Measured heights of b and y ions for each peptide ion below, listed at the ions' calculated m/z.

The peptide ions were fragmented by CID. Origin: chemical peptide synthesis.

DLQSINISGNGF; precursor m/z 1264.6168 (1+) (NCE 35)
444.209 20 b4
481.204 60 y5
557.293 60 b5
594.288 80 y6
671.336 110 b6
708.331 539 y7
784.420 999 b7
821.415 70 y8
871.452 260 b8
908.447 160 y9
928.473 80 b9
1036.506 150 y10
1042.516 340 b10
1099.538 519 b11
1149.590 60 y11

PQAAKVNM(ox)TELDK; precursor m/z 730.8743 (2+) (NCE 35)
226.119 150 b2
262.140 70 y2
297.156 270 b3
298.182 20 b6++
368.193 200 b4
375.224 180 y3
376.678 20 y6++
428.721 20 b8++
479.245 30 b9++
483.234 60 y8++
496.288 150 b5
504.266 60 y4
543.766 80 b10++
547.282 30 y9++
582.800 20 y10++
595.356 180 b6
600.308 100 b11++
605.314 110 y5
618.319 380 y11++
657.822 999 b12++
682.348 909 y12++
709.399 230 b7
752.349 90 y6
856.435 110 b8
866.392 440 y7
957.482 40 b9
965.461 589 y8
1086.525 180 b10
1093.556 310 y9
1164.593 310 y10
1199.609 170 b11
1235.630 400 y11
1314.636 190 b12

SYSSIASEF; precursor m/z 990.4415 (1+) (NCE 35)
338.135 18 b3
453.198 54 y4
538.251 196 b5
566.282 89 y5
609.288 250 b6
653.314 89 y6
696.320 178 b7
740.346 178 y7
825.362 999 b8

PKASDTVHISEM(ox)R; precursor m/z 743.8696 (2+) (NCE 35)
226.155 118 b2
297.192 118 b3
322.154 235 y2
451.197 118 y3
475.259 59 b9++
499.251 411 b5
538.229 764 y4
583.296 235 b11++
595.777 118 y10++
600.299 176 b6
631.296 705 y11++
651.313 411 y5
656.814 118 b12++
695.343 411 y12++
699.367 881 b7
788.372 999 y6
836.426 411 b8
887.440 235 y7
949.510 764 b9
988.488 705 y8
1036.542 118 b10
1103.515 118 y9
1165.585 470 b11
1190.547 176 y10
1261.584 470 y11

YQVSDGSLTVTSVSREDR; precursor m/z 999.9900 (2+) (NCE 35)
290.146 10 y2
292.129 10 b2
524.773 10 y9++
631.839 10 y11++
703.865 999 y13++
761.390 20 y6
804.895 40 y15++
854.429 30 y16++
1406.723 10 y13
1709.834 50 b16
1824.861 130 b17

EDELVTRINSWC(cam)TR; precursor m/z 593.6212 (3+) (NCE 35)
175.119 10 y1
245.077 20 b2
276.167 20 y2
311.642 20 y4++
355.158 40 y5++
374.119 40 b3
412.179 40 y6++
422.214 40 b7++
436.197 130 y3
468.721 20 y7++
478.756 30 b8++
487.203 40 b4
535.777 30 b9++
546.772 240 y8++
579.293 50 b10++
586.272 50 b5
597.296 20 y9++
622.277 110 y4
646.830 999 y10++
672.333 20 b11++
687.320 10 b6
703.372 230 y11++
709.309 160 y5
767.893 170 y12++
823.352 180 y6
825.407 120 y13++
843.421 10 b7
936.436 70 y7

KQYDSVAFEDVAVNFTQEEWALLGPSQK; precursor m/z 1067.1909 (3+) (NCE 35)
362.203 10 y3
407.245 10 y8++
459.256 410 y4
470.232 30 b8++
500.285 20 y9++
516.278 939 y5
535.251 30 b4
592.267 20 b10++
622.283 30 b5
629.362 370 y6
677.320 60 b12++
693.357 10 y12++
721.352 40 b6
742.446 330 y7
743.880 70 y13++
792.389 90 b7
813.483 350 y8
817.415 40 y14++
857.410 90 b15++
874.436 80 y15++
907.933 40 b16++
923.970 30 y16++
939.457 80 b8
959.489 60 y17++
971.963 80 b17++
999.562 230 y9
1009.023 80 y18++
1036.484 130 b18++
1101.005 100 b19++
1128.605 140 y10
1131.058 100 y20++
1183.527 70 b10
1194.045 70 b20++
1204.592 80 y21++
1229.563 290 b21++
1257.647 140 y11
1282.595 110 b11
1286.106 240 b22++
1289.645 80 y23++
1342.648 999 b23++
1353.632 160 b12
1371.158 549 b24++
1385.706 80 y12
1390.674 30 y25++
1419.685 20 b25++
1452.701 150 b13
1463.201 60 b26++
1486.754 110 y13
1527.230 80 b27++
1566.743 30 b14
1633.822 30 y14
1713.812 20 b15
1747.865 50 y15
1917.970 20 y17

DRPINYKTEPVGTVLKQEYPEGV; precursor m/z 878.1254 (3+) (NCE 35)
272.135 10 b2
401.203 170 y4
482.272 20 b4
494.764 10 b8++
559.285 50 b9++
564.266 60 y5
596.315 30 b5
657.346 40 b11++
685.857 20 b12++
736.381 20 b13++
758.406 20 y14++
759.378 80 b6
785.915 80 b14++
821.368 20 y7
842.457 60 b15++
887.473 40 b7
906.504 50 b16++
949.463 60 y8
970.534 50 b17++
988.521 20 b8
1035.055 210 b18++
1062.547 100 y9
1116.587 999 b19++
1117.564 519 b9
1161.615 20 y10
1181.120 50 y21++
1229.634 30 b21++
1258.145 10 b22++
1262.663 20 y11
1319.684 40 y12
1515.805 30 y14

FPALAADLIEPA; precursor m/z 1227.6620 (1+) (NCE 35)
500.287 10 b5
542.318 20 y5
571.324 10 b6
686.351 40 b7
799.420 120 y8
912.504 330 y9
1041.562 999 b10
1138.614 40 b11

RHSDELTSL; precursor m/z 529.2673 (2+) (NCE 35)
219.134 579 y2
248.617 14 b4++
294.167 130 b2
313.138 29 b5++
320.182 203 y3
369.680 362 b6++
381.199 58 b3
420.204 637 b7++
433.266 72 y4
463.720 840 b8++
496.226 116 b4
562.308 29 y5
625.269 217 b5
738.353 840 b6
764.367 43 y7
839.401 999 b7
926.433 101 b8

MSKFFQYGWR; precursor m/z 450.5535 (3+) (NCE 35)
175.119 20 y1
219.080 30 b2
291.145 60 y4++
321.159 10 b5++
347.175 20 b3
355.174 20 y5++
361.198 40 y2
385.189 120 b6++
418.220 260 y3
428.709 70 y6++
466.720 50 b7++
502.243 20 y7++
566.290 140 y8++
581.283 350 y4
588.271 10 b9++
609.806 999 y9++
641.312 30 b5
709.342 10 y5
769.370 50 b6
1003.478 10 y7